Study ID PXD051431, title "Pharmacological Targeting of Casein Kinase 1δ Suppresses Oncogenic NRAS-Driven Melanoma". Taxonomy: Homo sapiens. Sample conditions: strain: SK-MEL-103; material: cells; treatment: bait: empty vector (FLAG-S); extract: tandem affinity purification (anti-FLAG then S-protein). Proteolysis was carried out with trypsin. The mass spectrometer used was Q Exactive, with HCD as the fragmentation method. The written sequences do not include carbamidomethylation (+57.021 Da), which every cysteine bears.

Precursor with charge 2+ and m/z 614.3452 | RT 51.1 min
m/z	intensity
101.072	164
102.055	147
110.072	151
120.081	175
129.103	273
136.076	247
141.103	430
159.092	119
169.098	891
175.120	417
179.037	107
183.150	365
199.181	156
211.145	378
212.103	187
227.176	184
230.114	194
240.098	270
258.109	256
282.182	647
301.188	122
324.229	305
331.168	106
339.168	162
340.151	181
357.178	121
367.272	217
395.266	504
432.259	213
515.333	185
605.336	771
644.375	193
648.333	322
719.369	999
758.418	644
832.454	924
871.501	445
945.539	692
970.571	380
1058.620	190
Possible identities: {"QEVLNENLLR": "almost certain, 99%"}
Molecular formula: C52H90N16O18
Theoretical neutral mass: 1226.6619 Da
Bonds covered: 6 of 9
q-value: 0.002
Taxon: Bos taurus
Peptide ends: one end was not made by the enzyme
Residues the ladder does not order: Q1-E2, N7-L9
Labelled peaks: 175.120: y1, 515.333: y4, 644.375: y5, 758.418: y6, 871.501: y7, 970.571: y8, 258.109: b2, 357.178: b3, 240.098: b2-H2O, 339.168: b3-H2O, 340.151: b3-NH3, 101.072: a1, 230.114: a2, 605.336: precursor-H2O++, 102.055: E immonium